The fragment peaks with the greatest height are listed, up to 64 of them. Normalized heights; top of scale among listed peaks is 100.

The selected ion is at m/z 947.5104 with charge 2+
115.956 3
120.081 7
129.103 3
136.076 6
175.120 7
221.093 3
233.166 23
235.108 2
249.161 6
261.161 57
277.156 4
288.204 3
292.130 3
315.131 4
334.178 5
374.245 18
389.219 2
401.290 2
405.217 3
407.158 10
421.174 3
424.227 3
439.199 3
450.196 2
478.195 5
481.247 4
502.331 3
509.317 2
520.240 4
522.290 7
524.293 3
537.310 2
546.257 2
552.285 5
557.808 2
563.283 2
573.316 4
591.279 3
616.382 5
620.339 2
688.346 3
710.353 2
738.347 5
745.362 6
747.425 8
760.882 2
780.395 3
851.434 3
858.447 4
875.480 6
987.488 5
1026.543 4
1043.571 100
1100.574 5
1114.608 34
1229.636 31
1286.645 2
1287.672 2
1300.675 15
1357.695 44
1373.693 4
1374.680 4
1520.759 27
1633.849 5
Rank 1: IFIYGADAPAQMNTLIR, 90%
Chemical formula: C86H136N22O24S
Mass error: +12.9 ppm
Bond coverage: 13 of 16
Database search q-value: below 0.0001
From protein: Peptidase, M24 family (DVU_0296, Q72FB8)
Species: Nitratidesulfovibrio vulgaris
Observed mass: 1893.006 Da
Order not fixed by the main ion series: I1-F2, P9-A10, N13-T14
Interpreted peaks: 175.120: y1 +R | 288.204: y2 +I | 401.290: y3 +L | 616.382: y5 +NT | 747.425: y6 +M | 875.480: y7 +Q | 1043.571: y9 +PA | 522.290: y9++ | 1114.608: y10 +A | 557.808: y10++ | 1229.636: y11 +D | 1300.675: y12 +A | 1357.695: y13 +G | 1520.759: y14 +Y | 760.882: y14++ | 1633.849: y15 +I | 261.161: b2 +IF | 374.245: b3 +I | 537.310: b4 +Y | 780.395: b7 +GAD | 851.434: b8 +A | 858.447: y7-NH3 | 1026.543: y9-NH3 | 233.166: a2 | 509.317: a4 | 221.093: internal YG | 249.161: internal IY-CO | 277.156: internal IY | 292.130: internal YGA | 315.131: internal GADA | 334.178: internal IYG | 405.217: internal IYGA | 407.158: internal YGAD | 424.227: internal FIY | 481.247: internal FIYG | 120.081: immonium F | 136.076: immonium Y

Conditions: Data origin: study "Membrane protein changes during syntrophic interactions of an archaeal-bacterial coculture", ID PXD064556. Organisms in this study: Nitratidesulfovibrio vulgaris str. Hildenborough and Methanococcus maripaludis S2. The study examines how membrane proteins change when the methanogenic archaeon Methanococcus maripaludis grows in syntrophic coculture with the bacterium Desulfovibrio vulgaris. Monocultures of each partner and cocultures were grown anaerobically in CCMA medium to stationary phase, in 5 biological replicates each, and analysed by label-free proteomics. Sample conditions: material: whole cells; medium: CCMA medium, anaerobic, 37 °C; time: stationary phase. The enzyme used for digestion was trypsin. Spectra were acquired by HCD fragmentation; the instrument was Orbitrap Exploris 480.